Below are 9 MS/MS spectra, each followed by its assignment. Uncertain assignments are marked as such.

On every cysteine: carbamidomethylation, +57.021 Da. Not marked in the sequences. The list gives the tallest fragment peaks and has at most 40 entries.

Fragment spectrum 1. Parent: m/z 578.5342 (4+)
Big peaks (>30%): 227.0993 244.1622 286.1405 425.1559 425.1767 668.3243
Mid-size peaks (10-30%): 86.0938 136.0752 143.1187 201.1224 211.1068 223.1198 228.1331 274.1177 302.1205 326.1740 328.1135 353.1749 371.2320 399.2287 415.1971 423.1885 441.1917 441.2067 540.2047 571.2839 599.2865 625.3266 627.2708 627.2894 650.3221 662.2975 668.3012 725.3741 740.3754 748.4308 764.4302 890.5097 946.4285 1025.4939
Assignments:
- 244.1622: y2
- 668.3243: y6
- 946.4285: y8
- 286.1405: b3
- 399.2287: b4
- 625.3266: b6
- 1025.4939: b9
- 650.3221: y6-18
- 143.1187: a2
- 371.2320: a4
- 326.1740: DIP internal
- 328.1135: PDD internal
- 415.1971: DWI internal
- 86.0938: imm L/I
- 136.0752: imm Y
Proposed peptides:
1. GLDIPEVDWIVQYDPPDDPK (90%)
Precursor mass error: +0.9 ppm; Protein: ATP-dependent RNA helicase DDX18 (DDX18, Q9NVP1); Taxon: Homo sapiens; Observed mass: 2310.108 Da

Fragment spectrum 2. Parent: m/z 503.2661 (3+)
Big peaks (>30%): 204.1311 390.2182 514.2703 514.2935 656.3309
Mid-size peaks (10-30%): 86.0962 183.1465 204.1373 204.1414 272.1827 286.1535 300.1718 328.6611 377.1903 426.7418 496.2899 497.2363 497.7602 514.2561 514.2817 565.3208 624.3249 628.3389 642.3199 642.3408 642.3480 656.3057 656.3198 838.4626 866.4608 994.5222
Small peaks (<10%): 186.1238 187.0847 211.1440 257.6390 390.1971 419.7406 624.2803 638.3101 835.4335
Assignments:
- 514.2703: y4
- 257.6390: y4(2+)
- 642.3408: y5
- 426.7418: y7(2+)
- 286.1535: b2
- 496.2899: b4
- 656.3198: b5
- 328.6611: b5(2+)
- 377.1903: b6(2+)
- 866.4608: b7
- 994.5222: b8
- 497.7602: b8(2+)
- 835.4335: y7-17
- 638.3101: b5-18
- 838.4626: a7
- 86.0962: imm L/I
Proposed peptides:
1. ERPLCPLQPQNR (99%)
Precursor mass error: +2.6 ppm; Protein: Clustered mitochondria protein homolog (CLUH, O75153); Taxon: Homo sapiens; Observed mass: 1506.776 Da

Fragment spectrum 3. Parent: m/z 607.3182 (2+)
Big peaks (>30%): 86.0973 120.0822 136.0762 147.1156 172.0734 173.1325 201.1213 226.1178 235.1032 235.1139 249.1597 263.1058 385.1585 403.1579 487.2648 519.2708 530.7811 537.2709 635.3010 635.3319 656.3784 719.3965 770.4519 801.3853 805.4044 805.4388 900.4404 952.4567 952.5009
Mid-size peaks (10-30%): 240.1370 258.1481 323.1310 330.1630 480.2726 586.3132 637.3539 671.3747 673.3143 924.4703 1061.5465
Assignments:
- 147.1156: y1
- 673.3143: y5
- 900.4404: y7
- 201.1213: b2
- 86.0973: imm L/I
- 120.0822: imm F
Proposed peptides:
1. LSLLNM[Oxidation]TFMK (50%)
2. LSLLNMTFM[Oxidation]K (40%)
The peaks do not settle the modification site.
Protein: F-box only protein 28 (FBXO28, Q9NVF7); Taxon: Homo sapiens; Observed mass: 1212.622 Da

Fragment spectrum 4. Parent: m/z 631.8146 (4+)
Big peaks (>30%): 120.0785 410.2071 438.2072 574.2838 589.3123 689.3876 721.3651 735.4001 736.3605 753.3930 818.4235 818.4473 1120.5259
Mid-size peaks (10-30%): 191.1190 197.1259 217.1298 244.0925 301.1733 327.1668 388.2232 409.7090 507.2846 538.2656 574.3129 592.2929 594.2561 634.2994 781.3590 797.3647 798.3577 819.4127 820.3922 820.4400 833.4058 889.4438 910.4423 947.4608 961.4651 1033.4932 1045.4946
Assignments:
- 574.2838: y5
- 721.3651: y6
- 818.4235: y7
- 409.7090: y7(2+)
- 889.4438: y8
- 1033.4932: y10
- 1120.5259: y11
- 753.3930: b6
- 589.3123: b5-17
- 736.3605: b6-17
- 833.4058: b7-17
- 1045.4946: b9-17
- 120.0785: imm F
Proposed peptides:
1. QLLHNFPPDQLTSSGAPFWSGPK (90%)
Precursor mass error: -10.0 ppm; Protein: Ubiquitin-like modifier-activating enzyme 1 (UBA1, P22314); Taxon: Homo sapiens; Observed mass: 2523.229 Da

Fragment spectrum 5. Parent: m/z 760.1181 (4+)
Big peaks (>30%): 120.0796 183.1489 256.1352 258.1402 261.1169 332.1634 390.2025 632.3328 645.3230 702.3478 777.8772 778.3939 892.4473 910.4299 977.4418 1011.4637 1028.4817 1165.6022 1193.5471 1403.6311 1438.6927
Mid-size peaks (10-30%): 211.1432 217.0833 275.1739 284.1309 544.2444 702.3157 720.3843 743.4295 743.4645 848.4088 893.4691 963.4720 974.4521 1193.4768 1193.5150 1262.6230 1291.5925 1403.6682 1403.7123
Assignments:
- 275.1739: y2
- 390.2025: y3
- 632.3328: y5
- 848.4088: y7
- 977.4418: y8
- 1193.5150: y10
- 1403.6682: y12
- 702.3478: y12(2+)
- 1165.6022: b12
- 1438.6927: b15
- 963.4720: y18-18(2+)
- 256.1352: b3-18
Proposed peptides:
1. SSVSDAPVHITASGEPVPISEESEELDQK (90%)
Precursor mass error: +0.7 ppm; Protein: Chromodomain-helicase-DNA-binding protein 1 (CHD1, O14646); Taxon: Homo sapiens; Observed mass: 3036.443 Da

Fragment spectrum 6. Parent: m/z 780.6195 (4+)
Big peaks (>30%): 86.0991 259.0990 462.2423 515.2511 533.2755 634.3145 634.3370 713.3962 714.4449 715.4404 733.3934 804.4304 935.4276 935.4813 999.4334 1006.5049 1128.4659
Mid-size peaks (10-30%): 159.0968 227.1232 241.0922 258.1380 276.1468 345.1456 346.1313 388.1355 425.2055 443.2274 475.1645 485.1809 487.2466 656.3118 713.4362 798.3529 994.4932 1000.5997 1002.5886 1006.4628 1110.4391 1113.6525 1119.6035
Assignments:
- 462.2423: y3
- 533.2755: y4
- 634.3145: y5
- 733.3934: y6
- 804.4304: y7
- 935.4813: y8
- 1006.5049: y9
- 1119.6035: y10
- 515.2511: b5
- 999.4334: b9
- 1128.4659: b10
- 258.1380: y4-18(2+)
- 1110.4391: b10-18
- 345.1456: TNE internal
- 388.1355: EEE internal
- 86.0991: imm L/I
Proposed peptides:
1. AVTNEPEEEELATLSEEEIAMAVTAWEK (90%)
Precursor mass error: -1.6 ppm; Protein: Methionine--tRNA ligase, cytoplasmic (MARS1, P56192); Taxon: Homo sapiens; Observed mass: 3118.449 Da

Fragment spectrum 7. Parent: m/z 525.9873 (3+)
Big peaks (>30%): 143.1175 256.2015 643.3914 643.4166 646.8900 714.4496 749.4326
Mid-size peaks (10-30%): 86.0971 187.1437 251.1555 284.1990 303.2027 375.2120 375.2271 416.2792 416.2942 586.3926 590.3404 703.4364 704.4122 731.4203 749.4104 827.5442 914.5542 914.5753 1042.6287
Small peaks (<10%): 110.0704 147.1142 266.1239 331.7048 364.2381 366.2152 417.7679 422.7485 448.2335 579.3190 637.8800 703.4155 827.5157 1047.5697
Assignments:
- 147.1142: y1
- 646.8900: y12(2+)
- 703.4364: y13(2+)
- 284.1990: b3
- 637.8800: y12-18(2+)
- 143.1175: a2
- 256.2015: a3
- 86.0971: imm L/I
Proposed peptides:
1. VAIIRTPPKSPATPK (90%)
Precursor mass error: -6.8 ppm; Protein: Microtubule-associated protein 2 (MAP2, P11137); Taxon: Homo sapiens; Observed mass: 1574.940 Da

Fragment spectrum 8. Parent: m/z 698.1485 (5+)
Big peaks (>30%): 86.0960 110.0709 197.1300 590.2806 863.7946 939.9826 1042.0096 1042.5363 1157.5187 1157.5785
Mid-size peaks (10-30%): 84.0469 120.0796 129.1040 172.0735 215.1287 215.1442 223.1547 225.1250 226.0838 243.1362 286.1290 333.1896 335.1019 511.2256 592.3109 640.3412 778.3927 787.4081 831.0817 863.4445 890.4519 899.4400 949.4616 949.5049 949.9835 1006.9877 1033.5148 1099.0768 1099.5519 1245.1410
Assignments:
- 333.1896: y3
- 590.2806: y5
- 787.4081: y14(2+)
- 899.4400: y16(2+)
- 1042.0096: y19(2+)
- 778.3927: y21(3+)
- 1245.1410: y23(2+)
- 863.4445: y24(3+)
- 243.1362: b2
- 890.4519: b25(3+)
- 939.9826: y17-18(2+)
- 1033.5148: y19-17(2+)
- 225.1250: b2-18
- 86.0960: imm L/I
- 110.0709: imm H
- 120.0796: imm F
Proposed peptides:
1. ELENGNLEVGVHIADVSHFIRPGNALDQESAR (90%)
Precursor mass error: -6.5 ppm; Protein: Exosome complex exonuclease RRP44 (DIS3, Q9Y2L1); Taxon: Homo sapiens; Observed mass: 3485.706 Da

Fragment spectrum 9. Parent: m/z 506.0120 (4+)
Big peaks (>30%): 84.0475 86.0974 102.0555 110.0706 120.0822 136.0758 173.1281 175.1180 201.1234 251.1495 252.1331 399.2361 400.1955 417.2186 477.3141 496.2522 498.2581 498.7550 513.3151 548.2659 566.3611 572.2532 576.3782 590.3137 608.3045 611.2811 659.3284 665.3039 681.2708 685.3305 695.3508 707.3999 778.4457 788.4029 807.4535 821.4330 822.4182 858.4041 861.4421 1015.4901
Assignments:
- 175.1180: y1
- 417.2186: y3
- 548.2659: y4
- 1015.4901: y8
- 861.4421: y15(2+)
- 201.1234: b2
- 400.1955: y3-17
- 173.1281: a2
- 86.0974: imm L/I
- 102.0555: imm E
- 110.0706: imm H
Proposed peptides:
1. TVVSGLVNHVPLEQMQNR (90%)
Precursor mass error: -16.6 ppm; Protein: Aminoacyl tRNA synthase complex-interacting multifunctional protein 1 (AIMP1, Q12904); Taxon: Homo sapiens; Observed mass: 2020.019 Da

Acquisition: The sample originates from Homo sapiens. Protein digestion was performed with trypsin. The peptides were measured on TripleTOF 5600.